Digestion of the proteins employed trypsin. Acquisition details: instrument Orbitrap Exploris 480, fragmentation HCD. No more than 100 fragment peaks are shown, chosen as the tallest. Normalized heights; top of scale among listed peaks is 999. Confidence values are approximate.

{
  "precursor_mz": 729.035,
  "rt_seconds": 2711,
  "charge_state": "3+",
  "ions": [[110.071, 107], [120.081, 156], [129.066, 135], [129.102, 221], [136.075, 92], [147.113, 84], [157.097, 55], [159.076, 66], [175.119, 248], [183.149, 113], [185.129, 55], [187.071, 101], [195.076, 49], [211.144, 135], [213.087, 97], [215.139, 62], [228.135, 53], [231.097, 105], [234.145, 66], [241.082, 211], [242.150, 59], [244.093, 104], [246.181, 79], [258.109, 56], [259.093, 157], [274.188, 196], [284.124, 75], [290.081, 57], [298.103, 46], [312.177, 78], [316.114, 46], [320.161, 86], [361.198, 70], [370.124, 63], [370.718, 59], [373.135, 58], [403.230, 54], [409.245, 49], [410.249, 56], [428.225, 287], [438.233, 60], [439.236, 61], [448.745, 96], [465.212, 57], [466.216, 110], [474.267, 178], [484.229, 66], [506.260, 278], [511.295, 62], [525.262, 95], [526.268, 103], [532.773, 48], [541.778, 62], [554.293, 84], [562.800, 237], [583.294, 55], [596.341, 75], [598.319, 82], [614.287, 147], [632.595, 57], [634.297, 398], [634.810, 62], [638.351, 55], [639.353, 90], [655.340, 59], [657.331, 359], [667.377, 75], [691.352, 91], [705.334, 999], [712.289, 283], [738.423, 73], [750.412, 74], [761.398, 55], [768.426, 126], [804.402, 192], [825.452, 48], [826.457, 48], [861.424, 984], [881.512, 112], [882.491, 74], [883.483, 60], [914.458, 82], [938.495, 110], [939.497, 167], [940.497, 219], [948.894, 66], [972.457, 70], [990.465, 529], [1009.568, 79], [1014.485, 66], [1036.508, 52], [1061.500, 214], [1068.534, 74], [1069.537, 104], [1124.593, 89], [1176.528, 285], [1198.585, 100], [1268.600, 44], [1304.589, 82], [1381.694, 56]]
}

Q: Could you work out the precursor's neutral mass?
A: 2184.083 Da, from (m/z − 1.00728) × 3.

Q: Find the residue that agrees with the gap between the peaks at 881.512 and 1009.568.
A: The residue mass of glutamine (Q) is 128.059, which matches the gap of 128.056.

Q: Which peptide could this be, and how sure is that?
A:
  LPADKAATLQDAEGVAC[Carbamidomethyl]AEVR (confident, 99%)

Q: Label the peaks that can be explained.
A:
internal GV-28	129.102
internal GV	157.097
internal AD-28	159.076
y1	175.119
a2	183.149
internal AD	187.071
b2	211.144
internal TL	215.139
internal GVA	228.135
internal LQ	242.150
internal QD	244.093
internal AEG	258.109
y2	274.188
internal PAD	284.124
internal DAE-18	298.103
internal DAE	316.114
internal DAEG	373.135
y3	403.230
y4	474.267
internal PADKAA	554.293
b11^2	562.800
b6	596.341
b12^2	598.319
y5	634.297
b7	667.377
b14^2	691.352
y6	705.334
b8-18	750.412
b8	768.426
y7	804.402
y8	861.424
b9	881.512
y9-18	972.457
y9	990.465
b10	1009.568
y20^2	1036.508
y10	1061.500
b11	1124.593
y11	1176.528
y12	1304.589
b14	1381.694